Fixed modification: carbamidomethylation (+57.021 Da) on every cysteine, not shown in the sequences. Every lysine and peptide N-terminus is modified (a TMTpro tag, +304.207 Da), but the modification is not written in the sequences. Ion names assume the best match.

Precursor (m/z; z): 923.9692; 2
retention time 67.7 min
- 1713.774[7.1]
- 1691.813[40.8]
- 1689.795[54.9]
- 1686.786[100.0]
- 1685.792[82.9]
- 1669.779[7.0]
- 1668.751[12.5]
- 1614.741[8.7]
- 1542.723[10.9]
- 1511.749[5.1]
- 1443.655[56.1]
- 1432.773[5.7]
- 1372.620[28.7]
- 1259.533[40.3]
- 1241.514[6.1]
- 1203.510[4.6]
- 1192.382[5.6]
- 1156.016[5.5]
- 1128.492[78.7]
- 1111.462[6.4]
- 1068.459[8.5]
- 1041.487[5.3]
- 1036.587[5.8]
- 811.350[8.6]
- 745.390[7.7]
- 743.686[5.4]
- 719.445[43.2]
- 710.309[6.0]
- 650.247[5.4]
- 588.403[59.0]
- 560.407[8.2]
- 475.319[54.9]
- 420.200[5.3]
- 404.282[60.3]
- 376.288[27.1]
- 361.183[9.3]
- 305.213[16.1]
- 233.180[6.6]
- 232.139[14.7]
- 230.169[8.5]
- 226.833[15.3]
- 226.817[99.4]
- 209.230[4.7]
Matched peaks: y2 +GR (232.139), y3 +E (361.183), y6 +YGE (710.309), y7 +T (811.350), y10 +PGY (1128.492), y11 +M (1259.533), y12 +I (1372.620), y13 +A (1443.655), b1 +V (404.282), b2 +A (475.319), b3 +I (588.403), b4 +M (719.445), b7 +PGY (1036.587), y10-NH3 (1111.462), y11-H2O (1241.514), a1 (376.288), a3 (560.407), intact tag (305.213)
Suggested sequence: VAIMPGYTYGEEGR, 99%
Theoretical neutral mass: 1845.9256 Da
Precursor mass error: -0.9 ppm
Bonds covered: 8 of 13
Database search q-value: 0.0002
Order not fixed by the main ion series: P5-Y7, Y9-E11, G13-R14

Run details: For digestion, trypsin was used. The peptides were measured on Orbitrap Fusion Lumos.